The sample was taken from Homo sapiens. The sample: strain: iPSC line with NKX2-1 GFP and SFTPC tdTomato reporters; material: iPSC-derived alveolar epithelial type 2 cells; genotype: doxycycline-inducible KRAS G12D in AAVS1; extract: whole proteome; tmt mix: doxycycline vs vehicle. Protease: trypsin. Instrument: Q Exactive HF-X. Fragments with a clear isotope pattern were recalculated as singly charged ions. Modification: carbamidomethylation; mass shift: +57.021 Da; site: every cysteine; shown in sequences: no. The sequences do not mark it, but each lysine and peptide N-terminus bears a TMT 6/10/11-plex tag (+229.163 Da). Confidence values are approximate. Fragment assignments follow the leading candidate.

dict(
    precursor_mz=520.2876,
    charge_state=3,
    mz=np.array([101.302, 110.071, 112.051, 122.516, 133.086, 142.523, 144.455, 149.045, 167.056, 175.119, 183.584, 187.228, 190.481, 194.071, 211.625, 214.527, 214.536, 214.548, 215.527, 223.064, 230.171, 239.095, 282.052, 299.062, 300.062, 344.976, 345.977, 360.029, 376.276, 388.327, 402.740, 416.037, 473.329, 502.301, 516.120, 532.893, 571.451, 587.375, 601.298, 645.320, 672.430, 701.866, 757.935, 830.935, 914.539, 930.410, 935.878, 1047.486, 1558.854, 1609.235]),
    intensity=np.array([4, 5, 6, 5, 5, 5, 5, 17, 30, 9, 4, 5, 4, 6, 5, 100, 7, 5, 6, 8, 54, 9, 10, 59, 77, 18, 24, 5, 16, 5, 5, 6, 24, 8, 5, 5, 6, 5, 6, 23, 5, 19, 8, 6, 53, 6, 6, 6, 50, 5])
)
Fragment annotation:
376.28 y_1 +K
473.33 y_2 +P
587.38 y_3 +N
914.54 y_6 +GNR
645.32 b_3 +YHD
502.30 a_2
1558.85 p
110.07 imm H
230.17 tag ion
Candidates:
* YHDGNRNPK | confident, 98%
Molecular formula: C62[13C]8H109N19[15N]2O19
Matched intensity: 31%
Cleavages seen: 4 of 8
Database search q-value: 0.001
Source protein: Prolyl 4-hydroxylase subunit alpha-1 (P4HA1, P13674)
Location: 312-320
Order not fixed by the main ion series: Y1-D3, G4-R6